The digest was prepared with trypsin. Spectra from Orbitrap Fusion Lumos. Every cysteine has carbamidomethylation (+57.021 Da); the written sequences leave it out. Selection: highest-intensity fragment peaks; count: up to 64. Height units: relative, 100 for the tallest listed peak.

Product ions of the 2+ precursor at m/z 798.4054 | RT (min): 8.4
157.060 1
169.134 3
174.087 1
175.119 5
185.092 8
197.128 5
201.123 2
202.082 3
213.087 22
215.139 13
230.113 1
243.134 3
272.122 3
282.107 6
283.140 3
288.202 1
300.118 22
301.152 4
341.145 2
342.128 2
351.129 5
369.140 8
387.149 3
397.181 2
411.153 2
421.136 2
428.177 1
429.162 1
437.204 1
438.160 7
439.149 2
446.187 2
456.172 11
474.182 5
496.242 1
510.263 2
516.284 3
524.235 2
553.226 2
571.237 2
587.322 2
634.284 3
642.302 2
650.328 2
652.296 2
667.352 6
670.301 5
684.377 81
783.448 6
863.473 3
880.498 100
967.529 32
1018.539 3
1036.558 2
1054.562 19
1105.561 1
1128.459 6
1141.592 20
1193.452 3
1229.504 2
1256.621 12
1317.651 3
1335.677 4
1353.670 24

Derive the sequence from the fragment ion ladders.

The precursor, m/z 798.4054 with charge state 2+, has neutral mass 1594.796 Da.

y fragments, read from the C-terminus, starting with one water and one proton (19.018):
y1 175.119: +156.101 = R
y2 288.202: +113.083 = L/I
y4 516.284: +228.082 = a gap that fits M + P, or N + N (order open)
y5 587.322: +71.038 = A
y6 684.377: +97.055 = P
y7 783.448: +99.071 = V
y8 880.498: +97.050 = P
y9 967.529: +87.031 = S
y10 1054.562: +87.033 = S
y11 1141.592: +87.030 = S
y12 1256.621: +115.029 = D
y13 1353.670: +97.049 = P
Mass difference, last y ion to MH+: 242.13 = a gap that fits E + L/I, or K + N (order open)

Putting the steps together: (242.13 Da)PDSSSPVPA(228.082 Da)LR. This is not a full sequence. L = Leu or Ile.

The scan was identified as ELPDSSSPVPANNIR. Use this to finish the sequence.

242.13 = EL (calculated 242.127)
228.082 = NN (calculated 228.086)
The whole peptide comes to 1594.795 Da, against 1594.796 measured.

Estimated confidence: 99%
Fragment ions: internal PV-CO at 169.13; y1 at 175.12; internal SP at 185.09; internal PV at 197.13; internal PD at 213.09; a2 at 215.14; b2 at 243.13; internal SSP at 272.12; internal PDS-H2O at 282.11; internal PAN at 283.14; y2 at 288.20; internal PDS at 300.12; internal PDSS at 387.15; internal PANN at 397.18; b4-H2O at 437.20; internal PDSSS at 474.18; internal PANNI at 510.26; y4 at 516.28; b5-H2O at 524.24; internal PDSSSP at 571.24; y5 at 587.32; y6-NH3 at 667.35; y6 at 684.38; y7 at 783.45; y8-NH3 at 863.47; y8 at 880.50; y9 at 967.53; y10-H2O at 1036.56; y10 at 1054.56; y11 at 1141.59; y12 at 1256.62; y13 at 1353.67